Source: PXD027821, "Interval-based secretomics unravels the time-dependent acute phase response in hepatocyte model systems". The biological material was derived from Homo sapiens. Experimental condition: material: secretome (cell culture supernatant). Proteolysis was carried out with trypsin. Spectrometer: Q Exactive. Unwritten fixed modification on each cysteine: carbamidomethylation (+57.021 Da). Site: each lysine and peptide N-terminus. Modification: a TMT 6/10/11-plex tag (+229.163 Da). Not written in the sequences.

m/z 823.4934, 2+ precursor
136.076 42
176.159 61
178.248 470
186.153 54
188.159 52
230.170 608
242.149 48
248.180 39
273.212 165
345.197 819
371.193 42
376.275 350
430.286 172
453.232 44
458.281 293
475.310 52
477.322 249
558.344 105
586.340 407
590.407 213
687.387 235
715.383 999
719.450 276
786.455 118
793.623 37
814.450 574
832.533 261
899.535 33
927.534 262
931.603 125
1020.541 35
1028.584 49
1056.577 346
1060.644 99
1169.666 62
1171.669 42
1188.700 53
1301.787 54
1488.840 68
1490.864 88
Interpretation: DLQEVIELTK 0.99
Chemical formula: C68[13C]8H130N14[15N]2O23
Precursor mass error: +1.1 ppm
Intensity explained: 85%
Cleavages seen: 9 of 9
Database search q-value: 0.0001
Species: Homo sapiens
Residues whose order the peaks leave open: none
Peak assignments: 230.17 whole tag | 242.15 int. LQ | 345.20 b1 | 371.19 int. LQE | 376.28 y1 | 430.29 a2 | 458.28 b2 | 477.32 y2 | 558.34 a3 | 586.34 b3 | 590.41 y3 | 687.39 a4 | 715.38 b4 | 719.45 y4 | 786.46 a5 | 814.45 b5 | 832.53 y5 | 899.54 a6 | 927.53 b6 | 931.60 y6 | 1028.58 a7 | 1056.58 b7 | 1060.64 y7 | 1169.67 b8 | 1171.67 y8-17 | 1188.70 y8 | 1301.79 y9